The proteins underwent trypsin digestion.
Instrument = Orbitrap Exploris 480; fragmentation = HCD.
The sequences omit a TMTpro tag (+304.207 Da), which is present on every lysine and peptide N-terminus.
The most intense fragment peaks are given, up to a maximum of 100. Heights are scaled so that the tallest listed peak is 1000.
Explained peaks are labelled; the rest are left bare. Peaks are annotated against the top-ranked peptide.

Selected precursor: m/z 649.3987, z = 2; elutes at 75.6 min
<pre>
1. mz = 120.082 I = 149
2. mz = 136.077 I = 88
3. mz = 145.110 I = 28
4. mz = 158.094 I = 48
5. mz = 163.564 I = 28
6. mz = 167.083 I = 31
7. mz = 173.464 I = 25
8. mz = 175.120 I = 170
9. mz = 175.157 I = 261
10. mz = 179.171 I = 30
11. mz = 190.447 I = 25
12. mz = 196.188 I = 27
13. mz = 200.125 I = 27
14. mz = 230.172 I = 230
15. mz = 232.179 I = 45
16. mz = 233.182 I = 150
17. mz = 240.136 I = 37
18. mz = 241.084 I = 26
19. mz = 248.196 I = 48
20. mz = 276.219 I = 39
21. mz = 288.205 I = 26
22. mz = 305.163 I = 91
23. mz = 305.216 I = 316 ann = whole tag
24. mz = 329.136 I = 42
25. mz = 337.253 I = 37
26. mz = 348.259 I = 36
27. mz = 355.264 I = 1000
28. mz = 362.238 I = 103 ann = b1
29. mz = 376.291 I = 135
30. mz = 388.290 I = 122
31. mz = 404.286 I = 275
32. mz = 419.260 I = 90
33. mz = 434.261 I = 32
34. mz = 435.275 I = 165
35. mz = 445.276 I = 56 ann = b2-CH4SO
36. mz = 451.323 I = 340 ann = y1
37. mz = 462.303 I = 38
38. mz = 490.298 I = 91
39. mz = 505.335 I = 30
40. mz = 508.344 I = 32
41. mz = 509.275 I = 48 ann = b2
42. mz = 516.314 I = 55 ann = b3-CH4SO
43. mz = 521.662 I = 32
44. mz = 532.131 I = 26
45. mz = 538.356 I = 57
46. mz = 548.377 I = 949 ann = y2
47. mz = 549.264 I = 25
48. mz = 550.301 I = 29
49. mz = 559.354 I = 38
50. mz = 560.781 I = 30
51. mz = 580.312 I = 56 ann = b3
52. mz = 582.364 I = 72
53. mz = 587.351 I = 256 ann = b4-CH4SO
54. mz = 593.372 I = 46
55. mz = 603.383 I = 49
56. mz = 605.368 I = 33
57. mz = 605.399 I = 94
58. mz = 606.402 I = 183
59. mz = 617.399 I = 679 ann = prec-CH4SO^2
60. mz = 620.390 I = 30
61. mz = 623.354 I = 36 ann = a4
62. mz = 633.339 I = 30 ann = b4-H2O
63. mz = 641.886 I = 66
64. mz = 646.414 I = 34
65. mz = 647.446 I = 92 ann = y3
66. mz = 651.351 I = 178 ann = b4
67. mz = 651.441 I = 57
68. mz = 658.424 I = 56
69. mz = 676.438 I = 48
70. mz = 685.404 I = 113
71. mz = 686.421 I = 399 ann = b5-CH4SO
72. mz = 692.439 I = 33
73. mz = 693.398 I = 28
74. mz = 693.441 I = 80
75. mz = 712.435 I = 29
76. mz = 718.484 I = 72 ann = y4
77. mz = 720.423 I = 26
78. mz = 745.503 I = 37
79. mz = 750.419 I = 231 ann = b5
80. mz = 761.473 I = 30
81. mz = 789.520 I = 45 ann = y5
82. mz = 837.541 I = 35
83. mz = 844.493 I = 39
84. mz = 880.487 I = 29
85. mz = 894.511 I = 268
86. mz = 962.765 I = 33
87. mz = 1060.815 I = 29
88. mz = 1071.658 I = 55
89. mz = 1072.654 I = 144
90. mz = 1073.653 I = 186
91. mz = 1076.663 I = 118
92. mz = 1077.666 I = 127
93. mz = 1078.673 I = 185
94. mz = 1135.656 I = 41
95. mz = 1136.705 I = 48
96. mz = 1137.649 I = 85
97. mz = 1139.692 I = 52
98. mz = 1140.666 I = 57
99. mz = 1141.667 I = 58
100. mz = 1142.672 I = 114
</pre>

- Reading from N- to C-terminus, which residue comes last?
  K = lysine.

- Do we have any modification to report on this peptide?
  Reportable modification: yes; oxidation on M2.

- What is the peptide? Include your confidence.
  GM[+15.9949]AAVPK - very high